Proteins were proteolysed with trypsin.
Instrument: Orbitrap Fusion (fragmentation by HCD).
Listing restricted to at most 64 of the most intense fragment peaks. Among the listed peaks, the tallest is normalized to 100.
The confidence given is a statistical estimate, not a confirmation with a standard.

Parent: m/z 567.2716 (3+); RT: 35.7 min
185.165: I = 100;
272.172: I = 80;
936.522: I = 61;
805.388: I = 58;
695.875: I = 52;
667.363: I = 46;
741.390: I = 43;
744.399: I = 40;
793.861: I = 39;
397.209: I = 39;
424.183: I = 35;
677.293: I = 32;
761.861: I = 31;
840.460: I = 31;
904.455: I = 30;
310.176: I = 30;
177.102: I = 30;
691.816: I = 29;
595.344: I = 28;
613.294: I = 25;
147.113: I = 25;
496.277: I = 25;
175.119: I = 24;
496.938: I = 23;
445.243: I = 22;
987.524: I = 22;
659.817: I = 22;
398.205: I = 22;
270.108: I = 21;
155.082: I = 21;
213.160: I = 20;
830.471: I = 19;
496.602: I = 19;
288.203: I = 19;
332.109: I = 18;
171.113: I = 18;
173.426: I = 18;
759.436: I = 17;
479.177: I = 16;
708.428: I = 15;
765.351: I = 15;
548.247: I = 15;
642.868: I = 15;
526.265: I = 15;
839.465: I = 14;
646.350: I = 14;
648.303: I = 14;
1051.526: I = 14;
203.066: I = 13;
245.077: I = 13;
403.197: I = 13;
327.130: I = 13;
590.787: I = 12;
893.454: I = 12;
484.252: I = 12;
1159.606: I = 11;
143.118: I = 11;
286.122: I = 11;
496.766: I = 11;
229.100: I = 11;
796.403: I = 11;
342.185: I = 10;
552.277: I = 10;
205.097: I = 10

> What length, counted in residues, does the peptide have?
Number of residues: 14.

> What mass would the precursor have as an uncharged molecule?
1698.793 Da = 3 × (m/z − 1.00728).

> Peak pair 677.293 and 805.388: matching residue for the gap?
The residue matching the gap of 128.095 is lysine (K), residue mass 128.095.

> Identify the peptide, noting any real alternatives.
1. IGFSDEFVKEM(+15.99)EPR, 0.99

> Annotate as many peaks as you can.
143.118 -> a2, 171.113 -> b2, 175.119 -> y1, 272.172 -> y2, 332.109 -> internal-SDE, 403.197 -> y6^2+, 479.177 -> internal-FSDE, 484.252 -> y4-CH4SO, 526.265 -> y8^2+, 548.247 -> y4, 590.787 -> y9^2+, 613.294 -> y5-CH4SO, 648.303 -> y10^2+, 659.817 -> y11-CH4SO^2+, 677.293 -> y5, 691.816 -> y11^2+, 741.390 -> y6-CH4SO, 761.861 -> y13-CH4SO^2+, 765.351 -> y12^2+, 793.861 -> y13^2+, 805.388 -> y6, 840.460 -> y7-CH4SO, 904.455 -> y7, 987.524 -> y8-CH4SO, 1051.526 -> y8

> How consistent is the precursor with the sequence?
m/z calculated: 567.2714. Resulting error: +0.4 ppm.